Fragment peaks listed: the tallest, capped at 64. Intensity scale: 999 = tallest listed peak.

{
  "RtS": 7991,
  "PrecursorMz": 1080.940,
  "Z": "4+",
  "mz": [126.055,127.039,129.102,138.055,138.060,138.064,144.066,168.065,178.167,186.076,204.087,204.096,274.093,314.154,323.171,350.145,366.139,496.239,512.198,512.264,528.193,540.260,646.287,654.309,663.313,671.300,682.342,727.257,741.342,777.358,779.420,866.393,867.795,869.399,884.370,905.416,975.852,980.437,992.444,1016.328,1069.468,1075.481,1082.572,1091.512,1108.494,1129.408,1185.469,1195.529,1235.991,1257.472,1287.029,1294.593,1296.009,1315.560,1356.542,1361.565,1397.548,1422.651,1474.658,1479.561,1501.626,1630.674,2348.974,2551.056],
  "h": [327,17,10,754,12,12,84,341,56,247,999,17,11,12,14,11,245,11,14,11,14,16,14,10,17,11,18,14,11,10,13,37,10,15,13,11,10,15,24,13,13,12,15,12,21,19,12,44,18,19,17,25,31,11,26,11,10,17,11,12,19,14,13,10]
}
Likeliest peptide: no reliable match

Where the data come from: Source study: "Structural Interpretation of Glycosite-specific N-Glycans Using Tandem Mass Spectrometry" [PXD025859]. Sample details: organism: Mus musculus; material: brain; treatment: untreated; extract: C18 desalting, MAX then HILIC glycopeptide enrichment. Enzymatic digestion was performed using trypsin. Recorded with HCD fragmentation (instrument: Orbitrap Fusion Lumos).